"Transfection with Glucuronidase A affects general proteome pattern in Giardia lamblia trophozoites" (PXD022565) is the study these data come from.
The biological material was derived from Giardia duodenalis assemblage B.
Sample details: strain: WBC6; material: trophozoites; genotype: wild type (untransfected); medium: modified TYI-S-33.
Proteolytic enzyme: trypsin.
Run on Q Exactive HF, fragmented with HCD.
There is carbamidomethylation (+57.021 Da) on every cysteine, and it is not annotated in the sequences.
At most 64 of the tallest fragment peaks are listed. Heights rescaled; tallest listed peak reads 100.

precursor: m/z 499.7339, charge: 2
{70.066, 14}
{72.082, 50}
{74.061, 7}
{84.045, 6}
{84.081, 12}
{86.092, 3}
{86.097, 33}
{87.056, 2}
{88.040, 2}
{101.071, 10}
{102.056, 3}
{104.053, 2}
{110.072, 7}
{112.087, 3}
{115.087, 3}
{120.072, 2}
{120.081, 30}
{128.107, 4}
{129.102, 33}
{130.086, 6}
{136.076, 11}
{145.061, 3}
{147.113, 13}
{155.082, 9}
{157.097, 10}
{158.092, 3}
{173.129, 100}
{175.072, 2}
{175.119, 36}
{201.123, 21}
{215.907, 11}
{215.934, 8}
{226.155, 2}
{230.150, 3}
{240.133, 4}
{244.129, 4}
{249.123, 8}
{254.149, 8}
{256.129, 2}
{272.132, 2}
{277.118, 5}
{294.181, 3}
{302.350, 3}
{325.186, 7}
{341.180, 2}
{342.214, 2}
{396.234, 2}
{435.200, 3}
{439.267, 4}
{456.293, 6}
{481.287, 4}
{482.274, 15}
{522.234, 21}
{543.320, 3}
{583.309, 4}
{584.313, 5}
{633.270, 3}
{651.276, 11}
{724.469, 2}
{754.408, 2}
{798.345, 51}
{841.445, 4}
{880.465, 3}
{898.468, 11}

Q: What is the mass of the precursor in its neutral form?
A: 997.453 Da. Working: subtract the proton mass 1.00728 from the m/z, then multiply by 2.

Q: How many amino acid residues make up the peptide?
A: 8 residues.

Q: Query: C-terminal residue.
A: R (arginine).

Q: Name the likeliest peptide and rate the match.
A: TVFESMER
Confidence: 99%

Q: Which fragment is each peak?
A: 72.082 V immonium | 74.061 a1 | 84.045 E-H2O immonium | 102.056 E immonium | 104.053 M immonium | 112.087 R-NH3 immonium | 120.081 F immonium | 158.092 y1-NH3 | 173.129 a2 | 175.119 y1 | 201.123 b2 | 249.123 int(FE-CO) | 277.118 int(FE) | 435.200 y3 | 522.234 y4 | 633.270 y5-H2O | 651.276 y5 | 798.345 y6